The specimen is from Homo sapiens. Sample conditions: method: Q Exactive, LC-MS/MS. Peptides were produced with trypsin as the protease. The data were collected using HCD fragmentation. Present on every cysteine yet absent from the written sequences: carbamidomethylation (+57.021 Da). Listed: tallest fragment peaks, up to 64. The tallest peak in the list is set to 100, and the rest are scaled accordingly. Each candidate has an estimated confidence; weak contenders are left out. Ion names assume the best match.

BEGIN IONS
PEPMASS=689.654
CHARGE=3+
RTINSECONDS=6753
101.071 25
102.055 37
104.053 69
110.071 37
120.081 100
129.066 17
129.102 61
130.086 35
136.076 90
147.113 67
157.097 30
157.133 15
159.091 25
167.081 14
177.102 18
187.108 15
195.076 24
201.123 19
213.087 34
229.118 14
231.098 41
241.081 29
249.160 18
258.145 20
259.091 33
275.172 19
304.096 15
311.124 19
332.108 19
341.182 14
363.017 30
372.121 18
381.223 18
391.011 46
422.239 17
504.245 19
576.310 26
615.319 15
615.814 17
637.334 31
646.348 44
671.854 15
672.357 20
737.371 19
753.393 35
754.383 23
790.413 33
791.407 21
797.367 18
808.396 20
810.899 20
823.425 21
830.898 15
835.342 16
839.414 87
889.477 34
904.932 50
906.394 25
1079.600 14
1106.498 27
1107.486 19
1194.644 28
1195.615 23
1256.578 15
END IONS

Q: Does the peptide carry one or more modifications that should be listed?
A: None to report.

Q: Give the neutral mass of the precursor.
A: 2065.940 Da; that is (m/z − 1.00728) times 3.

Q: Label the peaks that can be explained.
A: {"101.071": "imm Q", "102.055": "a1", "104.053": "imm M", "120.081": "imm F", "129.102": "y1-H2O", "130.086": "y1-NH3", "136.076": "imm Y", "147.113": "y1", "187.108": "internal SV", "231.098": "a2", "241.081": "b2-H2O", "258.145": "y2-NH3", "259.091": "b2", "275.172": "y2", "304.096": "internal MGD", "372.121": "b3-H2O", "422.239": "y3", "615.319": "y10^2", "637.334": "y5", "671.854": "y11^2", "672.357": "y11^2+i", "753.393": "y12^2", "810.899": "y13^2", "823.425": "y7", "830.898": "y14-NH3^2", "839.414": "y14^2", "904.932": "y15^2"}

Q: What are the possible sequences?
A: EEMGDYIRSYSVSQFQK (0.99)